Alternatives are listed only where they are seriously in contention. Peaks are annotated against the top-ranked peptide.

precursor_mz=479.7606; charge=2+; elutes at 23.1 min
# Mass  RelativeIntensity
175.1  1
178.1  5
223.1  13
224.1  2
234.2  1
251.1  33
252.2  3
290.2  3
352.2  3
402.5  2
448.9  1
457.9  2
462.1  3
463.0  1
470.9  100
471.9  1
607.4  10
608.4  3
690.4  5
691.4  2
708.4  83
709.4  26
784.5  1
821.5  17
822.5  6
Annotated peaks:
mz,ion
607.4,y(5)
708.4,y(6)
821.5,y(7)
251.1,b(2)
352.2,b(3)
784.5,b(7)
690.4,y(6)-18
223.1,a(2)
470.9,precursor-18^2
608.4,y(5)+i
709.4,y(6)+i
822.5,y(7)+i
ID: HLTMSITR
How sure: confident, 99%
Formula: C40H71N13O12S | Calculated monoisotopic mass: 957.5066 Da | Intensity explained: 92% | Precursor neutral mass: 957.507 Da | Residues the ladder does not order: M4-T7

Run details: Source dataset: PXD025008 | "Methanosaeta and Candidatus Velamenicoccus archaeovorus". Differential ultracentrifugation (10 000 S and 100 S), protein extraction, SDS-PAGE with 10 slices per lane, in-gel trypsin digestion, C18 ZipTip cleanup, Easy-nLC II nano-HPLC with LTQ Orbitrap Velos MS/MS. Sample details: run type: fraction series; organism: Methanosaeta and Candidatus Velamenicoccus archaeovorus (enrichment culture); material: cells; medium: methanogenic medium with limonene as carbon source; extract: 10 000 S pellet (10kS cells); fraction: gel slice 04. Proteins were digested with trypsin. Spectra from LTQ Orbitrap Velos, fragmentation method CID. Expect fragment mass errors of up to 0.5 m/z.